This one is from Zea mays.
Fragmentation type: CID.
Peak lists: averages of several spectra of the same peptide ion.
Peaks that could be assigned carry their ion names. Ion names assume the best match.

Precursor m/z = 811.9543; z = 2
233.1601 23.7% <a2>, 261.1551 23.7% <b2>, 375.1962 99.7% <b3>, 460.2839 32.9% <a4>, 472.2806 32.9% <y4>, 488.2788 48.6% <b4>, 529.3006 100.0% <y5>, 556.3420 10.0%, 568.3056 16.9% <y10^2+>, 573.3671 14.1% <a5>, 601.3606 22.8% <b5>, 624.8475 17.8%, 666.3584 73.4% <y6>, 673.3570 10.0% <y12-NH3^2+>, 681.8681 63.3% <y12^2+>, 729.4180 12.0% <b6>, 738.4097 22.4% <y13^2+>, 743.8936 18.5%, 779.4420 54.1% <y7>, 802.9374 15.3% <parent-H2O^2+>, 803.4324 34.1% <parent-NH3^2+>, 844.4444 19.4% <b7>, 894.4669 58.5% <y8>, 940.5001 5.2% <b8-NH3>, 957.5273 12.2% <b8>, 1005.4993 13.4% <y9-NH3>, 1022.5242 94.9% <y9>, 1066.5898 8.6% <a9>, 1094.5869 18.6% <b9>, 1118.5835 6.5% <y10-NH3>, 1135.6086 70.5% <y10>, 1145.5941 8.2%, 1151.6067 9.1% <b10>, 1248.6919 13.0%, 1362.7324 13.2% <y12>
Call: FLNILQDLHGPSLR (0.99)
Molecular formula: C74H119N21O20 | Theoretical neutral mass: 1621.8940 Da | Share of listed intensity explained: 94% | Bond coverage: 10 of 13 | Protein: Phosphoenolpyruvate carboxylase 1 (PEP1, P04711) | Position in protein: 45-58 | Protein's organism: Zea mays | Order not shown by the fragments: P11-R14